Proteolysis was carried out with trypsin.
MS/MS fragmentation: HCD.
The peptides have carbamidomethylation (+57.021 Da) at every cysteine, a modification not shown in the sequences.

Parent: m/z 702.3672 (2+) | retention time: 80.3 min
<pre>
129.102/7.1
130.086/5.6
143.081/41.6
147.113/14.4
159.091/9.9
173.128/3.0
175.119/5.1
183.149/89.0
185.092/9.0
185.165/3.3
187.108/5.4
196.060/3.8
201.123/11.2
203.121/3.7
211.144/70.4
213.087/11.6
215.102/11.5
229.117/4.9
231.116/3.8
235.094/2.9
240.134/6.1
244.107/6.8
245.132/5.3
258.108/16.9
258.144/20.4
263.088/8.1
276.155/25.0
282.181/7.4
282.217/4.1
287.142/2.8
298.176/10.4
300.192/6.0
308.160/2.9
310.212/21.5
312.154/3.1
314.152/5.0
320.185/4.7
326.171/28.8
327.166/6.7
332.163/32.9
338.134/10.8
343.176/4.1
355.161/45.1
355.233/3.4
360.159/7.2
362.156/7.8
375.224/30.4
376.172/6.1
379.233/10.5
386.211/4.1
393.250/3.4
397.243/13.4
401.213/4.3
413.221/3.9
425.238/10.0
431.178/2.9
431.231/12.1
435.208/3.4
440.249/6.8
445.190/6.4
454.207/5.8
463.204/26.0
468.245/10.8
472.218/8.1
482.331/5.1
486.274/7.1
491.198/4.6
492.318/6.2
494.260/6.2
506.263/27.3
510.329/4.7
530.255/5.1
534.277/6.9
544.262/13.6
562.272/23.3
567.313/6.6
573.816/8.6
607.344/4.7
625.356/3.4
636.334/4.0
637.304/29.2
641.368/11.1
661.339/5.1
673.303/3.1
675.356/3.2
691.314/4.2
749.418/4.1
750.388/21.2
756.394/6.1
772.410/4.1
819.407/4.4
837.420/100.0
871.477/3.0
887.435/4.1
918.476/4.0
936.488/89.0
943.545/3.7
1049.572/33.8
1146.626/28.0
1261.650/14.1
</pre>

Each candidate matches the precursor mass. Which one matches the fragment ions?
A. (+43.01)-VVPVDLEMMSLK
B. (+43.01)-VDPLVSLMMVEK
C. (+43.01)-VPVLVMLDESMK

B: (+43.01)-VDPLVSLMMVEK. Matched b and y fragment ions: 3 for A, 17 for B and 4 for C.

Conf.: high
Identified fragments:
mz,ion
837.420,y7+
183.149,int(PL-CO)
936.488,y8+
211.144,int(PL)
355.161,b3+
143.081,b1+
1049.572,y9+
332.163,int(SLM)
375.224,y3+
637.304,y5+
326.171,int(DPL)
1146.626,y10+
506.263,y4+
463.204,int(SLMM)
276.155,y2+
310.212,int(PLV)
750.388,y6+
258.144,y2-H2O+
258.108,b2+
147.113,y1+
1261.650,y11+
397.243,int(PLVS)
431.231,int(VSLM)
213.087,int(DP)
201.123,int(SL)
641.368,int(PLVSLM)
468.245,b4+
425.238,int(DPLV)
185.092,int(DP-CO)
573.816,y10++
263.088,int(MM)
362.156,int(MMV)
282.181,int(LVS-H2O)
360.159,int(MVE)
129.102,y1-H2O+
440.249,a4+
327.166,a3+
567.313,b5+
376.172,int(LMM)
300.192,int(LVS)
130.086,y1-NH3+
187.108,int(VS)
245.132,int(LM)
314.152,int(SLM-H2O)
229.117,int(VE)
510.329,int(PLVSL)
491.198,int(MMVE)
819.407,y7-H2O+
749.418,b7-H2O+
918.476,y8-H2O+
636.334,b6-H2O+
231.116,int(MV)
203.121,int(MV-CO)
173.128,int(SL-CO)
235.094,int(MM-CO)